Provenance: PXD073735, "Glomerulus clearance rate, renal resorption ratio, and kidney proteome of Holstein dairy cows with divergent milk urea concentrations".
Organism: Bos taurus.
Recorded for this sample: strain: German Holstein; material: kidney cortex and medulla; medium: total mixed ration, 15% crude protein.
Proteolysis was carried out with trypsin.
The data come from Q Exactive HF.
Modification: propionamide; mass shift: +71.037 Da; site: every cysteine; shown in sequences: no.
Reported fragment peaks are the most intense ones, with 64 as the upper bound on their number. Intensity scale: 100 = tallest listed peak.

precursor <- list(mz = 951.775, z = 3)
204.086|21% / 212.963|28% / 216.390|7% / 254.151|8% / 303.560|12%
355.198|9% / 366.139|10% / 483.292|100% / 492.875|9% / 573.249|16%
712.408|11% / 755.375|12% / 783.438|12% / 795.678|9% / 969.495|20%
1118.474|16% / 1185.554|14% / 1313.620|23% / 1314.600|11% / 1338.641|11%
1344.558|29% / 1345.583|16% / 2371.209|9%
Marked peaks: y5 (483.292) | b12 (1344.558) | y14 (1313.620) | y10 (969.495) | b10 (1118.474) | b27-NH3^2 (1345.583) | b5 (573.249) | y12 (1185.554) | y16^2 (755.375) | y8 (783.438) | y7 (712.408) | PVG internal (254.151)
Suggested sequence: DKAEEPM(+15.99)ATEPEPVGASEDAATQPPAAK (prob. 0.90)
PTMs: oxidation on M7; Molecular formula: C119H189N31O48S; Calculated mass: 2852.3022 Da; Explained intensity: 67%; Backbone bonds with an ion: 9 of 27; Protein: Clustered mitochondria protein homolog (CLUH, A0A3Q1LJJ5); Species: Bos taurus; Neutral mass: 2852.303 Da